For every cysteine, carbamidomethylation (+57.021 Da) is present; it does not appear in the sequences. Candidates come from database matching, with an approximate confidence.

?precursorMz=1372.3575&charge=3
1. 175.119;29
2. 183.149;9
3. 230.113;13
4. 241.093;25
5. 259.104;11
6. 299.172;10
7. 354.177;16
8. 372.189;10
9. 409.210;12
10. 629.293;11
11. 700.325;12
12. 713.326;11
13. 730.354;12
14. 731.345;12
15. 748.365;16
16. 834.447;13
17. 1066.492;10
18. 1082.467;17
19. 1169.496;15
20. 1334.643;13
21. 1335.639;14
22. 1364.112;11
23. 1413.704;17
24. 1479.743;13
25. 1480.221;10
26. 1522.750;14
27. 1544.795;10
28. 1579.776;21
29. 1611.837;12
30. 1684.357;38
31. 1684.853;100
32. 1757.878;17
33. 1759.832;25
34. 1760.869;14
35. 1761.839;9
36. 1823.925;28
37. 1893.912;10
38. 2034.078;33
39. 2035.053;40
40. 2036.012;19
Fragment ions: 175.12 y1 +R, 834.45 y7, 1611.84 y14, 1823.93 y16 +PD, 1522.75 y27 2+, 1684.36 y30 2+ +PIL, 1757.88 y31 2+ +F, 259.10 b3 +NGS, 372.19 b4 +I, 748.37 b7 +TQF, 409.21 y7-NH3 2+, 241.09 b3-H2O, 354.18 b4-H2O, 730.35 b7-H2O, 731.35 b7-NH3, 299.17 int. GQI, 1684.85 y30 2+ 13C
Proposed sequence: NGSITQFPILTMPNDDITHPVPDLTGYITEGQIFVDR
Reliability: high, 90%
Chemical formula: C184H284N46O59S; Monoisotopic mass: 4114.0357 Da; Precursor mass error: +3.6 ppm; Backbone bonds with an ion: 9 of 36; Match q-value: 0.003; Precursor neutral mass: 4114.051 Da

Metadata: Enzyme: trypsin. The peptides were measured on Q Exactive.